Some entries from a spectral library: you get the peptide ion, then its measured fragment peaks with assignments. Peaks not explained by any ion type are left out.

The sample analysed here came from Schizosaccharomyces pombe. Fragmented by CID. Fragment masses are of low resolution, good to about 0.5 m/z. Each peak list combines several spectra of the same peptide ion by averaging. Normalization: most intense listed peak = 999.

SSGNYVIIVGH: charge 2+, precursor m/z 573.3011
213.10	151	y2
312.20	210	y3
425.30	449	y4
491.20	92	b5-H2O
492.20	208	b5-NH3
509.20	246	b5
510.30	70	b5 13C
538.30	999	y5
539.40	98	y5 13C
564.50	951	precursor-H2O++
590.20	86	b6-H2O
591.30	169	b6-NH3
608.20	173	b6
637.40	692	y6
638.40	107	y6 13C
703.40	124	b7-H2O
704.30	164	b7-NH3
721.30	144	b7
800.50	234	y7
816.40	64	b8-H2O
817.40	114	b8-NH3
834.50	119	b8
914.50	75	y8
933.50	173	b9
971.50	297	y9
ID confidence: 0.99

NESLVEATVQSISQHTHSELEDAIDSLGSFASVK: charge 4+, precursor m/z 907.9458
333.10	45	y3
386.30	51	y4-H2O
551.40	47	y5
638.40	131	y6
677.40	95	y7-H2O
695.30	999	y7
696.40	199	y7 13C
808.30	92	y8
812.60	95	b15++ or b22+++
836.30	166	b23+++
941.50	330	b26+++
978.80	188	b27+++
997.80	325	b28+++
1010.50	129	y10
1026.90	132	b29+++
1096.50	82	b20++
1099.60	498	b31+++
1123.40	116	y11 or y32-H2O+++
1128.60	256	b32+++
1160.50	120	b21++
1161.80	181	b33+++
1253.80	412	b23++
1310.60	195	b24++
1367.80	88	b25++
1402.50	368	b26-H2O++ or b26-NH3++
1411.40	169	b26++
ID confidence: 0.99

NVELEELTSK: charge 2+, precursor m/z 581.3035
186.10	103	a2
197.10	24	b2-NH3
214.10	144	b2
234.20	34	y2
335.20	101	y3
343.30	96	b3
448.30	47	y4
456.30	64	b4
524.40	42	y9++
559.20	86	y5-H2O
706.40	210	y6
707.40	44	y6 13C
801.40	14	y7-H2O
810.40	46	b7-NH3
819.40	293	y7
820.50	54	y7 13C
827.40	81	b7
828.40	16	b7 13C
911.50	25	b8-NH3
928.40	65	b8
929.40	20	b8 13C
930.50	152	y8-H2O
931.60	41	y8-H2O 13C
948.40	999	y8
949.50	285	y8 13C
ID confidence: 0.99

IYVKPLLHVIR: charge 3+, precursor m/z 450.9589
135.90	154	imm. Y
175.10	59	y1
249.00	367	a2
262.70	262	y4++
277.10	294	b2
288.20	140	y2
375.60	116	y6++
387.30	478	y3
393.20	102	b10+++
413.40	472	y10+++
424.40	999	y7++
488.60	679	y8++
524.40	255	y4
525.50	72	y4 13C
537.80	666	y9++
589.20	86	b10++
619.50	840	y10++
637.50	110	y5
714.50	64	b6
827.40	106	b7
828.50	52	b7 13C
847.50	847	y7
848.60	365	y7 13C
ID confidence: 0.99

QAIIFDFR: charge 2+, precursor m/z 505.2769
313.20	27	b3
322.30	103	y2
409.30	101	b4-NH3
437.20	83	y3
496.30	999	precursor-H2O++
584.30	218	y4
670.40	39	b6-H2O
688.50	38	b6
697.40	77	y5
698.60	22	y5 13C
810.50	28	y6
ID confidence: 0.99